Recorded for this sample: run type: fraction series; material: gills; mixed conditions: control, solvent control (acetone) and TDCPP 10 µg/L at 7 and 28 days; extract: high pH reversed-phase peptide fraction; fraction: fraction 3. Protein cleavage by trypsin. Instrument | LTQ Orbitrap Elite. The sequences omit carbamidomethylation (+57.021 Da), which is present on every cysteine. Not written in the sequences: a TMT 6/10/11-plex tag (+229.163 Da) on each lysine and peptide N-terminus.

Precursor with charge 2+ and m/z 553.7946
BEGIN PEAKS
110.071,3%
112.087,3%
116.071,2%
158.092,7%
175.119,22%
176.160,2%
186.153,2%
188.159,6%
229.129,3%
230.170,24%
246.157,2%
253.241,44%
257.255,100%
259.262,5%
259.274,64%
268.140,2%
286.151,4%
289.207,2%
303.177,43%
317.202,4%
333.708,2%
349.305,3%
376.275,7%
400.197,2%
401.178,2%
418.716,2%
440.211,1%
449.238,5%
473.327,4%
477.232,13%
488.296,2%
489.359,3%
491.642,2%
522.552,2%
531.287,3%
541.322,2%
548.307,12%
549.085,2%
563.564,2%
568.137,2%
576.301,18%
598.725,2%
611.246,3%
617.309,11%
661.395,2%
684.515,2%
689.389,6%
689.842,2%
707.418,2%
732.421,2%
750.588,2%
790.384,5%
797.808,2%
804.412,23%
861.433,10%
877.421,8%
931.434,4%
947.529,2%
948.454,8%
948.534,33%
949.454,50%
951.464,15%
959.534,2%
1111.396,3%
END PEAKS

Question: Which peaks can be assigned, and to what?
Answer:
mz,ion
175.119,y1 +R
246.157,y2 +A
303.177,y3 +G
531.287,y5 +ID
790.384,y7 +CV
317.202,b1 +S
477.232,b2 +C
576.301,b3 +V
689.389,b4 +I
804.412,b5 +D
861.433,b6 +G
158.092,y1-NH3
229.129,y2-NH3
286.151,y3-NH3
400.197,y4-H2O
401.178,y4-NH3
289.207,a1
449.238,a2
548.307,a3
112.087,imm. R-NH3
230.170,whole tag

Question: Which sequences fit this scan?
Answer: SCVIDGAR - 0.99

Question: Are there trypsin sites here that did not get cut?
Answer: Zero missed sites.